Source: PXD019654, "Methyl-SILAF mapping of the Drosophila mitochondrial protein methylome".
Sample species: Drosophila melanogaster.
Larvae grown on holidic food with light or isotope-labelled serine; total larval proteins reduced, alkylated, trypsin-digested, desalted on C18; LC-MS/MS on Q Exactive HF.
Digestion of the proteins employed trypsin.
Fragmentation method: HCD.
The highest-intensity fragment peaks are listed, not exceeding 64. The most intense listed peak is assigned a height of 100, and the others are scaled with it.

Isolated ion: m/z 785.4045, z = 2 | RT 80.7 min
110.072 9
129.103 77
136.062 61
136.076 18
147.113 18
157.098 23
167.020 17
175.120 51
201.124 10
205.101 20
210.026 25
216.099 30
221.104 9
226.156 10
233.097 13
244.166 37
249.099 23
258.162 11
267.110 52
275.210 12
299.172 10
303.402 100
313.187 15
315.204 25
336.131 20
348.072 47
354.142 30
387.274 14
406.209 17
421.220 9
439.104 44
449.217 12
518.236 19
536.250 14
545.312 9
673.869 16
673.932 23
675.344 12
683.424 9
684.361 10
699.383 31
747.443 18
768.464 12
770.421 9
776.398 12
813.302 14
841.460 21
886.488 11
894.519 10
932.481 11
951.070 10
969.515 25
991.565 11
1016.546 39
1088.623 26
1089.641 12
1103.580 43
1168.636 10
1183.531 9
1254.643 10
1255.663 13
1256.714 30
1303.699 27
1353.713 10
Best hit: EHSISPGDFPDIKK
Certainty: 0.99
Modified residues: none | Monoisotopic mass: 1568.7835 Da | Share of listed intensity explained: 29% | Bonds covered: 7 of 13 | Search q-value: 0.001 | Taxon: Drosophila melanogaster | Precursor neutral mass: 1568.794 Da
Assigned peaks: y1-H2O = 129.103, b2 = 267.110, y10 = 1103.580, y9 = 1016.546, b3 = 354.142, y12 = 1303.699, b2-H2O = 249.099, b3-H2O = 336.131, y1 = 147.113, y6 = 747.443, b5-H2O = 536.250, b4-H2O = 449.217, precursor-H2O++ = 776.398, y2 = 275.210, H immonium = 110.072